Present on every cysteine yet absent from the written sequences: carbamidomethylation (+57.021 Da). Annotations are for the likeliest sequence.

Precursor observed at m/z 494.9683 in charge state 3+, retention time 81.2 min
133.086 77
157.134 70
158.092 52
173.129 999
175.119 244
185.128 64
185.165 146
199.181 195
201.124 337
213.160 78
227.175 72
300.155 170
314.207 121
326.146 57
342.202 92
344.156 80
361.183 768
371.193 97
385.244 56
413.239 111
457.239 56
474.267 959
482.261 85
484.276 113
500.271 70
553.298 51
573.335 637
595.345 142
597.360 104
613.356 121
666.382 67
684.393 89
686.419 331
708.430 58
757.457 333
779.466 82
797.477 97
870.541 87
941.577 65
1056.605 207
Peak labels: y1 +R = 175.12, y3 +GE = 361.18, y4 +L = 474.27, y5 +V = 573.34, y6 +L = 686.42, y7 +A = 757.46, y8 +L = 870.54, y9 +A = 941.58, y10 +D = 1056.61, b2 +SI = 201.12, b3 +L = 314.21, b6 +IDA = 613.36, b8 +LA = 797.48, y1-17 = 158.09, y3-17 = 344.16, y4-17 = 457.24, b6-18 = 595.35, b7-18 = 708.43, b8-18 = 779.47, a2 = 173.13, internal AL-28 = 157.13, internal AL = 185.13, internal LV-28 = 185.17, internal IL-28 = 199.18, internal LV = 213.16, internal IL = 227.18, internal IDA = 300.16, internal LID = 342.20, internal DALA = 371.19, internal LIDA = 413.24
Best hit: SILIDALALVLGER, 99%
Modified residues: none; Elemental formula: C67H119N17O20; Precursor mass error: +0.9 ppm; Cleavages seen: 11 of 13; Protein's organism: Cupriavidus necator; Residues whose order the peaks leave open: S1-I2, G12-E13

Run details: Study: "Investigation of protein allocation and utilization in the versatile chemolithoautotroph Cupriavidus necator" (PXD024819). Species sampled: Cupriavidus necator H16. The sample: strain: H16 (DSM 428); genome: GCA_000009285.2; material: whole cells; setting: chemostat steady state; medium: minimal medium, ammonium limitation (fructose carbon source); dilution rate: 0.20 per hour. Cleaved with trypsin. The spectra come from Q Exactive HF, and fragmentation was by HCD.